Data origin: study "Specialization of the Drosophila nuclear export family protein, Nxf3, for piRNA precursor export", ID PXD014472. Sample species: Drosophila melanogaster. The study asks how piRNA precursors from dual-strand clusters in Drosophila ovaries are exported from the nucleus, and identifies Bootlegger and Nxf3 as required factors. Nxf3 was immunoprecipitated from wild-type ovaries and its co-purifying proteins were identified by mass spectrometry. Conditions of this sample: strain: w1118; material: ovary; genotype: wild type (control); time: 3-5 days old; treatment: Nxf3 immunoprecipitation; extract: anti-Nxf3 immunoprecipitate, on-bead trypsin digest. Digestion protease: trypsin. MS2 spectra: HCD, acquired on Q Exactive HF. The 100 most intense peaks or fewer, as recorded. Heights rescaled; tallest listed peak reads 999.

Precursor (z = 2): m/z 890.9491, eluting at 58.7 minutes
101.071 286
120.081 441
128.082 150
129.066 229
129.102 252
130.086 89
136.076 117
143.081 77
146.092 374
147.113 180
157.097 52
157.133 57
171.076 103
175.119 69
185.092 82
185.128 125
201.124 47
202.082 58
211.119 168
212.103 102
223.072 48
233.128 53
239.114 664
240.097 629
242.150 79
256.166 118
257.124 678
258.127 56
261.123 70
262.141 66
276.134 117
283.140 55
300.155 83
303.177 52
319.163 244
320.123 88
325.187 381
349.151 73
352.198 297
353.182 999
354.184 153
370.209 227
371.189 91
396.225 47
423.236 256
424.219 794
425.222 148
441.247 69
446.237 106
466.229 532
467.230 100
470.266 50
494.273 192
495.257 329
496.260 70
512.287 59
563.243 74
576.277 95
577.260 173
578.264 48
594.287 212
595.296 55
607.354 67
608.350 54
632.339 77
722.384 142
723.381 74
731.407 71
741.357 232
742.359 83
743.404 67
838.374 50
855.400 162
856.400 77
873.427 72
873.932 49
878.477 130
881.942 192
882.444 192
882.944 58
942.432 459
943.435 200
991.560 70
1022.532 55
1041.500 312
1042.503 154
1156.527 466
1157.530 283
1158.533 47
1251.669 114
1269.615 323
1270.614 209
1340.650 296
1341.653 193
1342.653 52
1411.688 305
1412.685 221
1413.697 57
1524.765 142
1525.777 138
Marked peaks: 147.11 is y1 | 262.14 is y2 | 319.16 is y3 | 466.23 is y4 | 594.29 is y5 | 741.36 is y6 | 855.40 is y7 | 942.43 is y8 | 1041.50 is y9 | 1156.53 is y10 | 1269.62 is y11 | 1340.65 is y12 | 1411.69 is y13 | 1524.77 is y14 | 257.12 is b2 | 370.21 is b3 | 441.25 is b4 | 512.29 is b5 | 129.10 is y1-18 | 130.09 is y1-17 | 576.28 is y5-18 | 577.26 is y5-17 | 838.37 is y7-17 | 239.11 is b2-18 | 240.10 is b2-17 | 352.20 is b3-18 | 353.18 is b3-17 | 423.24 is b4-18 | 424.22 is b4-17 | 494.27 is b5-18 | 495.26 is b5-17 | 607.35 is b6-18 | 722.38 is b7-18 | 1022.53 is b10-18 | 101.07 is a1 | 881.94 is precursor-18^2 | 143.08 is internal AA | 157.13 is internal IA-28 | 185.13 is internal IA | 202.08 is internal SN | 242.15 is internal QI | 256.17 is internal IAA | 276.13 is internal FQ | 300.16 is internal ALD | 320.12 is internal FGD | 349.15 is internal SNF | 120.08 is immonium F | 258.13 is b2 13C | 354.18 is b3-17 13C | 425.22 is b4-17 13C | 467.23 is y4 13C | 496.26 is b5-17 13C | 578.26 is y5-17 13C | 595.30 is y5 13C | 723.38 is b7-18 13C | 742.36 is y6 13C | 856.40 is y7 13C | 882.44 is precursor-18^2 13C | 882.94 is precursor-18^2 13C2 | 943.44 is y8 13C | 1042.50 is y9 13C | 1157.53 is y10 13C | 1158.53 is y10 13C2 | 1270.61 is y11 13C | 1341.65 is y12 13C | 1342.65 is y12 13C2 | 1412.69 is y13 13C | 1413.70 is y13 13C2 | 1525.78 is y14 13C
Sequence: QQIAALDVSNFQFGDK
P(correct): 99%
Calculated monoisotopic mass: 1779.8792 Da
Backbone bonds with an ion: 14 of 15
From protein: Putative helicase Ski2 (tst, Q9BI21)
Protein positions: 114-129
Species: Drosophila melanogaster
Measured neutral mass: 1779.884 Da